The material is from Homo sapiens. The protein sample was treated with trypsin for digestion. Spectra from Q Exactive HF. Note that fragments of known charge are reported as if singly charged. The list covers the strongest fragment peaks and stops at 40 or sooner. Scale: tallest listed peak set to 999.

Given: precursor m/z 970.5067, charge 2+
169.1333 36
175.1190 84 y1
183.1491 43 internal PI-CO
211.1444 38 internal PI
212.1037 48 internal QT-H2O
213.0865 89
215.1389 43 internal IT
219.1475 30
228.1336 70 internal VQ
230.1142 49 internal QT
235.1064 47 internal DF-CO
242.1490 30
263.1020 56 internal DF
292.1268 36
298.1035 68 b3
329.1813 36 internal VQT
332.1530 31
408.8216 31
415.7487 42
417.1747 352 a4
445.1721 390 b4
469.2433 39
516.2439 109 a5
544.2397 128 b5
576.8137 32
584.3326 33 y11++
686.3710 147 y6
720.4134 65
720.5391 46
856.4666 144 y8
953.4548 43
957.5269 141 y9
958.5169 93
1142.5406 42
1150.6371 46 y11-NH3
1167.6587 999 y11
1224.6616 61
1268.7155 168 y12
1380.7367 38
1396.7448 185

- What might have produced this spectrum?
  (pyro)-QADFVQTPITGIFGGHIR
Estimated confidence: 0.99

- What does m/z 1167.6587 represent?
  At m/z 1167.6587: y11, corresponding to the last 11 residues (PITGIFGGHIR), charge 1+.

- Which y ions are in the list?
  y1, y6, y8, y9, y11 and y12.

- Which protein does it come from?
  Ubiquitin carboxyl-terminal hydrolase 10 (USP10, Q14694), residues 594 to 611.